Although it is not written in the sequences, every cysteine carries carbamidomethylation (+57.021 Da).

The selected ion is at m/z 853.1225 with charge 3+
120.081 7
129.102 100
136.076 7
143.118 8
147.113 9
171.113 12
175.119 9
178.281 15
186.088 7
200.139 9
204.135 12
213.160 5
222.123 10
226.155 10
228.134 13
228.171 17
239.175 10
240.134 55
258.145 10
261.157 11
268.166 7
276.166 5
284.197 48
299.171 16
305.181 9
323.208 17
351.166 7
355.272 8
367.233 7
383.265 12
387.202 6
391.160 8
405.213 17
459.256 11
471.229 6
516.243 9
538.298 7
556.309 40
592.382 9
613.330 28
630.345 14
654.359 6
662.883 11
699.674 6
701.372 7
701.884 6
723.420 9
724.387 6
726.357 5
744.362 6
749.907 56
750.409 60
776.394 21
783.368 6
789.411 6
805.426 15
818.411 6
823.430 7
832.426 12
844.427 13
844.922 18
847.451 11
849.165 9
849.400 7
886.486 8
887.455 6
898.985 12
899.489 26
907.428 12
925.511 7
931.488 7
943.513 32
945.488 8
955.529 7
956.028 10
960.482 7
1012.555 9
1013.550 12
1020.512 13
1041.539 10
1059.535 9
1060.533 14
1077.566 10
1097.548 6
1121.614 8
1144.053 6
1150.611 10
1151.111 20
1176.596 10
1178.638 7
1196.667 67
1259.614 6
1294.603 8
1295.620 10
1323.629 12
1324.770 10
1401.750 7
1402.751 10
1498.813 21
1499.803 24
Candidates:
- EKFENLGIQPPKGVLMYGPPGTGK - 99%
Modifications: none
Formula: C117H185N29O33S
Monoisotopic mass: 2556.3410 Da
Precursor error: +1.8 ppm
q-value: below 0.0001
Protein: 26S proteasome regulatory subunit 6A (Psmc3, O88685)
Order not fixed by the main ion series: E1-K2, P11-K12, G13-V14, P20-G21
Explained peaks: imm F = 120.08, y1-H2O+ = 129.10, imm Y = 136.08, y1+ = 147.11, y2+ = 204.14, b2-H2O+ = 240.13, b2+ = 258.15, int GIQ = 299.17, y3+ = 305.18, int PPK = 323.21, b3-H2O+ = 387.20, int FEN = 391.16, b3+ = 405.21, y5+ = 459.26, b4-H2O+ = 516.24, y6-H2O+ = 538.30, y6+ = 556.31, int PPKGVL = 592.38, y7+ = 613.33, y14++ = 701.37, b6-NH3+ = 744.36, y15++ = 749.91, y15++ isotope = 750.41, y8+ = 776.39, y16-NH3++ = 805.43, b7+ = 818.41, precursor-NH3+++ = 847.45, y18++ = 898.99, y9+ = 907.43, b8+ = 931.49, y19++ = 955.53, y19++ isotope = 956.03, y20++ = 1012.56, y10+ = 1020.51, b9-H2O+ = 1041.54, b9+ = 1059.54, y22++ = 1150.61, y22++ isotope = 1151.11, y12+ = 1176.60, y14+ = 1401.75, y14+ isotope = 1402.75, y15+ = 1498.81
Probably co-isolated: VAIVKPGVPMEIVLNK (2+), giving b2+ = 171.11, y2+ = 261.16, b3+ = 284.20, b4+ = 383.27, y11+ = 1196.67, y12+ = 1324.77

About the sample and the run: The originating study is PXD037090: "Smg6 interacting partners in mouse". Taxonomy: Mus musculus. The digest was prepared with trypsin. MS2 spectra: HCD, acquired on LTQ Orbitrap Elite.